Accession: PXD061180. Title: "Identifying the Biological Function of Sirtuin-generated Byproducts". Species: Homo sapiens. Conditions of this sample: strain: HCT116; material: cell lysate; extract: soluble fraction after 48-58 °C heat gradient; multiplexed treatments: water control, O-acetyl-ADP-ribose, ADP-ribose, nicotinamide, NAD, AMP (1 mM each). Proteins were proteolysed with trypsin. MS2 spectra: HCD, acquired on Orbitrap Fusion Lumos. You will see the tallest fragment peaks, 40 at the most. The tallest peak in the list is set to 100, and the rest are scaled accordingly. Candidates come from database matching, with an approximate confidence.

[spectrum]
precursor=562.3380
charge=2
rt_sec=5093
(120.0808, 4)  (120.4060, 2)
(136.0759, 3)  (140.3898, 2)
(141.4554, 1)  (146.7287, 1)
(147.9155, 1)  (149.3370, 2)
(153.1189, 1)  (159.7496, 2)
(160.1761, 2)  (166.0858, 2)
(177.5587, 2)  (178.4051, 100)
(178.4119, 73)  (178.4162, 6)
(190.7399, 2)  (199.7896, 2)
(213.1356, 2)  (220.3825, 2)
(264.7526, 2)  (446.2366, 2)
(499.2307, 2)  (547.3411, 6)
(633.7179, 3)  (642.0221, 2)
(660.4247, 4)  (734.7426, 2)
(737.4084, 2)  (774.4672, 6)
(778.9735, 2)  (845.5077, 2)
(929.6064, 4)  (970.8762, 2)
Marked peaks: 166.0858 [y1 +F], 547.3411 [b2 +[+304.2071]-EL], 660.4247 [b3 +L], 774.4672 [b4 +N], 845.5077 [b5 +A], 446.2366 [y4-H2O], 120.0808 [imm F]
Ranked matches: {"[+304.2071]-ELLNALF": "70%"}
Observed mass: 1122.661 Da